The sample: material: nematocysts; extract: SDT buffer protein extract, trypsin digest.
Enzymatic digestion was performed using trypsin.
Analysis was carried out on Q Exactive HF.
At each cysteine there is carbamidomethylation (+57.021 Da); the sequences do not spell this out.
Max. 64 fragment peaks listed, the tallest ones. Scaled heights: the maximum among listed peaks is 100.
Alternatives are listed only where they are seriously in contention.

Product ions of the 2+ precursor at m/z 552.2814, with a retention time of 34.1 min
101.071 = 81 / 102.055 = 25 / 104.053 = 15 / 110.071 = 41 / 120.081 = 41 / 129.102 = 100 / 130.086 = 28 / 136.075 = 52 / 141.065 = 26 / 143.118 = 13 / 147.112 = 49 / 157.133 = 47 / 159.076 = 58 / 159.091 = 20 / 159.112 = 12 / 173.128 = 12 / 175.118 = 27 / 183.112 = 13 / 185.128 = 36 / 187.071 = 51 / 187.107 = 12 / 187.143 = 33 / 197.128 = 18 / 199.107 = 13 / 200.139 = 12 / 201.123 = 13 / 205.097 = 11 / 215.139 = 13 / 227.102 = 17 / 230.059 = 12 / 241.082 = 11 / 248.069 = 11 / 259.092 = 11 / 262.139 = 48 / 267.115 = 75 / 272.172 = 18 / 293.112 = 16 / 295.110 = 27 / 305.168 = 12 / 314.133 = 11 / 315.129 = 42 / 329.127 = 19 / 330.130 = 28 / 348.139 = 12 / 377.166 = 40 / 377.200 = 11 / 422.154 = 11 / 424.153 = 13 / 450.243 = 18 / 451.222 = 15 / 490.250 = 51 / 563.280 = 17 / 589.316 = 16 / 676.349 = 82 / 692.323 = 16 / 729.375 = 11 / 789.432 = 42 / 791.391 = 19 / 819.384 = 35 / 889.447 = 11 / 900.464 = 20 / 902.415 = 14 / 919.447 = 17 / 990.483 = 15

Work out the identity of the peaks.
immonium Q (101.071), immonium E (102.055), y1-H2O (129.102), y1-NH3 (130.086), y1 (147.112), a2 (159.076), b2 (187.071), y2 (262.139), b3 (315.129), y3 (377.166), y8-H2O++ (450.243), y4 (490.250), y5 (589.316), y6 (676.349), y7 (789.432), y8-NH3 (900.464)

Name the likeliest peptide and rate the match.
GEQLSVLDDK
Probability: 0.99

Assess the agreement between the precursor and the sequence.
m/z (calc) = 552.2826; error = -2.1 ppm.